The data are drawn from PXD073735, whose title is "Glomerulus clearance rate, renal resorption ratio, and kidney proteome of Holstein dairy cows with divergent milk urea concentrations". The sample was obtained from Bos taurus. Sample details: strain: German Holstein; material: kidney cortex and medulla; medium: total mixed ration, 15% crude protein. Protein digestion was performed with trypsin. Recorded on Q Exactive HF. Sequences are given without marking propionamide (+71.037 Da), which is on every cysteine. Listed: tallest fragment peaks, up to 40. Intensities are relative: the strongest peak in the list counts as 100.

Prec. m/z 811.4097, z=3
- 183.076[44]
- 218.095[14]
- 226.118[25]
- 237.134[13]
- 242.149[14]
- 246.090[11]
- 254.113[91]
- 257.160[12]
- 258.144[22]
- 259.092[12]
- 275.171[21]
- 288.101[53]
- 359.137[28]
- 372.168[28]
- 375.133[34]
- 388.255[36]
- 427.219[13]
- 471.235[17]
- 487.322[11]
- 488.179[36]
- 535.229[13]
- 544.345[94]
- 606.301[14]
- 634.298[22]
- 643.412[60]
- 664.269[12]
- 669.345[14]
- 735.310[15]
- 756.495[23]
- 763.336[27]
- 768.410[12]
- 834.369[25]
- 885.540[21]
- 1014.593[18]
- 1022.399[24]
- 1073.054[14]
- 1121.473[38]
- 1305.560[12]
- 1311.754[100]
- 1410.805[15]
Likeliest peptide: (+42.01)-ACAEYSFHVPSLEELVGVLQK (confidence 99%)
Formula: C110H170N26O34S
Theoretical neutral mass: 2431.2093 Da
Matched intensity: 74%
Bond coverage: 14 of 20
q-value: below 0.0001
Observed mass: 2431.207 Da
Residues whose order the peaks leave open: A1-C2, Y5-H8, P10-S11, Q20-K21
Labelled peaks: internal-CA-CO at 218.095, internal-HV at 237.134, internal-LQ at 242.149, internal-CA at 246.090, y2-H2O at 257.160, y2-NH3 at 258.144, internal-EE at 259.092, y2 at 275.171, b2 at 288.101, b3 at 359.137, internal-SFH at 372.168, internal-CAE at 375.133, y3 at 388.255, internal-PSLE at 427.219, internal-SFHV at 471.235, y4 at 487.322, b4 at 488.179, internal-YSFH at 535.229, y5 at 544.345, y6 at 643.412, internal-PSLEEL at 669.345, y7 at 756.495, y8 at 885.540, y9 at 1014.593, b8 at 1022.399, y19^2 at 1073.054, b9 at 1121.473, b11 at 1305.560, y12 at 1311.754, y13 at 1410.805